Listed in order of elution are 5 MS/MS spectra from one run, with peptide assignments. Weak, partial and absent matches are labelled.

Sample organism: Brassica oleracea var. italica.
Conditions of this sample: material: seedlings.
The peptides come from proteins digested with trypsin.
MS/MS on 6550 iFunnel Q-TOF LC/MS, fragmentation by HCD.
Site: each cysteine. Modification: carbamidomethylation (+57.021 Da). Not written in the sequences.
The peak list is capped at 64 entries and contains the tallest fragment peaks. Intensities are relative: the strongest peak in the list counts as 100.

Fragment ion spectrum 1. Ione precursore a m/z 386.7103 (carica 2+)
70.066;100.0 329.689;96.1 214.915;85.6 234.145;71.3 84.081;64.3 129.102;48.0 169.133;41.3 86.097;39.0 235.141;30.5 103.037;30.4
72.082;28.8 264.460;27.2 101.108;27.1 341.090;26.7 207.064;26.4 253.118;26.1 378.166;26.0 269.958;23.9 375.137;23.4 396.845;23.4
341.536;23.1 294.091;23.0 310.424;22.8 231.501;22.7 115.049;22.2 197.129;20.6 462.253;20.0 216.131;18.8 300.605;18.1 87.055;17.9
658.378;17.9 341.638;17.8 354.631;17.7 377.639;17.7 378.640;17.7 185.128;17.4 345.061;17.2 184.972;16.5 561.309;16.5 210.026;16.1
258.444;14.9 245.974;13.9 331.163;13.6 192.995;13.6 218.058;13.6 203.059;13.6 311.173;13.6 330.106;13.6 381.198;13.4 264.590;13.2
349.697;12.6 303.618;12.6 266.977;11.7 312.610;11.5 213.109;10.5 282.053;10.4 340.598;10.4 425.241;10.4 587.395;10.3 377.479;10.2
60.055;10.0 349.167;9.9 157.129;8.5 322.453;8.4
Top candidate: unassigned

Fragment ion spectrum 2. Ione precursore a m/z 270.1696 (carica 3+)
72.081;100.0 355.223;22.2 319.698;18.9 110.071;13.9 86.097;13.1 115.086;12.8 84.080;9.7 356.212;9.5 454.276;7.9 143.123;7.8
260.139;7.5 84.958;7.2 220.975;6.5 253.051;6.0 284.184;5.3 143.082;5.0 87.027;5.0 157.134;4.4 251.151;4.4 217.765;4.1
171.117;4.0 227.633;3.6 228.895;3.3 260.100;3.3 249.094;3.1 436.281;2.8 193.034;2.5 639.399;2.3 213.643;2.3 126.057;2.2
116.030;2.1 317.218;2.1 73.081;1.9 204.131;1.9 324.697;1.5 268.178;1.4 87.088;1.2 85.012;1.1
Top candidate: VAALHLGK
Chance of being right: 98%
Modified residues: none
Formula: C37H65N11O9
Precursor mass error: -12.0 ppm
Share of listed intensity explained: 69%
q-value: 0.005
Assignments: y2 (204.131) | y3 (317.218) | y4 (454.276) | y5^2 (284.184) | y6^2 (319.698) | y7^2 (355.223) | int. AA-28 (115.086) | int. AA (143.082) | int. LH (251.151) | Imm-V (72.081) | Imm-K-17 (84.080) | Imm-L/I (86.097) | Imm-H (110.071)

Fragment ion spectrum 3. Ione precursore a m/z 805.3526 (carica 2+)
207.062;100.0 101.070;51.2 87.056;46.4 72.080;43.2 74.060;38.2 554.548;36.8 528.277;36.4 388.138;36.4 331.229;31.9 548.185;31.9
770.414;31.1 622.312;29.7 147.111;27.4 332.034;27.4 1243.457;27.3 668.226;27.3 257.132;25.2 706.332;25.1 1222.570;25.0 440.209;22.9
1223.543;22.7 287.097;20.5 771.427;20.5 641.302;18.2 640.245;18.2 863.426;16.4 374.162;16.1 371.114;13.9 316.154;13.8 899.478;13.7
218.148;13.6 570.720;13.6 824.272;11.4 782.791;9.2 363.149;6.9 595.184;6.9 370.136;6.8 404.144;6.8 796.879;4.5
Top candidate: TGNDCYEPLNDLAK
Chance of being right: 90%
Modified residues: only the fixed ones
Formula: C67H104N18O26S
Precursor mass error: -11.4 ppm
Share of listed intensity explained: 30%
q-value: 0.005
Assignments: y1 (147.111) | y2 (218.148) | y3 (331.229) | y8 (899.478) | y10 (1222.570) | b4 (388.138) | b4-18 (370.136) | b4-17 (371.114) | a1 (74.060) | int. GND (287.097) | int. PLND (440.209) | Imm-N (87.056)

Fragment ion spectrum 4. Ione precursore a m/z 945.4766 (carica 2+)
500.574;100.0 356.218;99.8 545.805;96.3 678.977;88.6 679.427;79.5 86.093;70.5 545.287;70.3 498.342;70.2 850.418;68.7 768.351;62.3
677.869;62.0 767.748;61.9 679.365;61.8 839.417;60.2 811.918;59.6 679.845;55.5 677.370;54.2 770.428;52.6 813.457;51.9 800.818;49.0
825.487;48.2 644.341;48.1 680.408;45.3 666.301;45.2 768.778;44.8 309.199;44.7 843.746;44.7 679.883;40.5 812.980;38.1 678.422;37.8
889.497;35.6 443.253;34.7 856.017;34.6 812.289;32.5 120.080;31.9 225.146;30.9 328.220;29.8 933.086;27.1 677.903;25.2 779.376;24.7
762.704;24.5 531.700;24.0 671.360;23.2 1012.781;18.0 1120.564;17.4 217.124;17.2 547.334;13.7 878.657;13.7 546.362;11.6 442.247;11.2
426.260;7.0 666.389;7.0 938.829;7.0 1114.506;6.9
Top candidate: [Acetyl]-SLLSDLVNLNLSDSTEK
Chance of being right: 90%
Modified residues: acetylation on the N-terminus
Formula: C80H136N20O32
Precursor mass error: -12.9 ppm
Share of listed intensity explained: 14%
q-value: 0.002
From protein: glutamine synthetase (BOLC5T33588H, A0A3P6FFM4)
Assignments: y6 (666.301) | y7 (779.376) | y10 (1120.564) | b3 (356.218) | b4 (443.253) | b6 (671.360) | b7 (770.428) | a3 (328.220)

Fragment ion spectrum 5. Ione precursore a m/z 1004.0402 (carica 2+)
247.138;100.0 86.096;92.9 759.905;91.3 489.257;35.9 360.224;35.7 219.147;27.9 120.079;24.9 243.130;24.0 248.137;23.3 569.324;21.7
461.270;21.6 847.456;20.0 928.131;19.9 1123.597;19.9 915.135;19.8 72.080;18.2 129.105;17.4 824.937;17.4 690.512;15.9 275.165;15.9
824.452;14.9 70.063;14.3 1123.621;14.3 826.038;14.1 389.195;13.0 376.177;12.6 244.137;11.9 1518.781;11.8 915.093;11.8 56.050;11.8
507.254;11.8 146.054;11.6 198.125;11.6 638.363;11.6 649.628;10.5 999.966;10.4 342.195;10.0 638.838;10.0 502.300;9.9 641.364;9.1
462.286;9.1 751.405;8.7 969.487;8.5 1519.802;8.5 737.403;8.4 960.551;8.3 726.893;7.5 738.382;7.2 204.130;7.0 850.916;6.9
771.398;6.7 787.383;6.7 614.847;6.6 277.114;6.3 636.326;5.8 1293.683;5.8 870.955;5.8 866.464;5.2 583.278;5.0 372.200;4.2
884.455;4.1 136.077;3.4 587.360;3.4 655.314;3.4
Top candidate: FVIEPQGLYLPTFLNAGK
Chance of being right: 90%
Modified residues: none
Formula: C97H147N21O25
Precursor mass error: -10.9 ppm
Share of listed intensity explained: 54%
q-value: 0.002
From protein: 11S globulin (BOLC5T29001H, A0A3P6F2H2)
Assignments: y2 (204.130) | y3 (275.165) | y5 (502.300) | y8 (847.456) | y9 (960.551) | y10 (1123.621) | y14^2 (759.905) | y15^2 (824.452) | b2 (247.138) | b3 (360.224) | b7 (771.398) | y12-18^2 (638.363) | y12-17^2 (638.838) | y14-17^2 (751.405) | b8-18 (866.464) | a2 (219.147) | int. IE (243.130) | Imm-P (70.063) | Imm-V (72.080) | Imm-L/I (86.096) | Imm-F (120.079) | Imm-Y (136.077)